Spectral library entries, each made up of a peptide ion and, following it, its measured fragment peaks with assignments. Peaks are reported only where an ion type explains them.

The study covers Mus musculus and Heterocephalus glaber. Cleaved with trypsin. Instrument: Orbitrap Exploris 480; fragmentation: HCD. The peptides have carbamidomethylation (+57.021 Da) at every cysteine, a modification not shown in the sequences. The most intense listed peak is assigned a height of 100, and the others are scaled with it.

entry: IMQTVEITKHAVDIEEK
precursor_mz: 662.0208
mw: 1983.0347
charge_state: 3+
peaks:
- [110.072, 10, "immonium H"]
- [129.103, 28, "y1-H2O"]
- [130.087, 9, "y1-NH3"]
- [147.113, 17, "y1"]
- [217.137, 100, "a2"]
- [245.132, 18, "b2"]
- [258.146, 16, "y2-H2O"]
- [260.107, 18, "internal MQ"]
- [276.156, 27, "y2"]
- [387.187, 9, "y3-H2O"]
- [405.197, 14, "y3"]
- [470.736, 10, "y8 2+"]
- [518.281, 29, "y4"]
- [633.311, 12, "y5"]
- [641.860, 10, "y11 2+"]
- [706.379, 13, "y12 2+"]
- [706.877, 16, "y12 2+ isotope"]
- [732.385, 13, "y6"]
- [755.911, 24, "y13 2+"]
- [803.417, 22, "y7"]
- [806.432, 50, "y14 2+"]
- [861.458, 22, "y15-H2O 2+"]
- [861.963, 48, "y15-NH3 2+"]
- [870.463, 33, "y15 2+"]
- [935.987, 24, "y16 2+"]
- [940.473, 35, "y8"]
- [1068.562, 14, "y9"]
- [1169.630, 22, "y10"]
- [1282.696, 10, "y11"]
- [1411.736, 11, "y12"]
P(correct): 0.99

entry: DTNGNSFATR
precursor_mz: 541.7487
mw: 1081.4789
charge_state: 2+
peaks:
- [175.119, 25, "y1"]
- [189.088, 52, "a2"]
- [347.203, 49, "y3"]
- [494.274, 45, "y4"]
- [581.303, 49, "y5"]
- [695.340, 30, "y6"]
- [752.373, 82, "y7"]
- [866.408, 100, "y8"]
P(correct): 0.99

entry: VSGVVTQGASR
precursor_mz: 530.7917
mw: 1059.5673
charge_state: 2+
peaks:
- [159.113, 13, "a2"]
- [187.107, 18, "b2"]
- [226.120, 22, "b3-H2O"]
- [244.129, 19, "b3"]
- [315.204, 28, "a4"]
- [343.199, 23, "b4"]
- [390.209, 27, "y4"]
- [518.269, 16, "y5"]
- [619.316, 100, "y6"]
- [701.353, 9, "y7-NH3"]
- [718.386, 98, "y7"]
- [874.472, 46, "y9"]
- [961.508, 30, "y10"]
P(correct): 0.99

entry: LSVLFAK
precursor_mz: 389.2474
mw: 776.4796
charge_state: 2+
peaks:
- [129.103, 18, "y1-H2O"]
- [147.113, 14, "y1"]
- [173.129, 35, "a2"]
- [187.108, 12, "internal SV"]
- [201.124, 25, "b2"]
- [213.159, 17, "internal VL"]
- [218.150, 38, "y2"]
- [282.179, 9, "b3-H2O"]
- [300.192, 32, "b3"]
- [360.229, 13, "internal VLF"]
- [365.217, 73, "y3"]
- [478.302, 54, "y4"]
- [577.373, 41, "y5"]
- [664.402, 100, "y6"]
P(correct): 0.99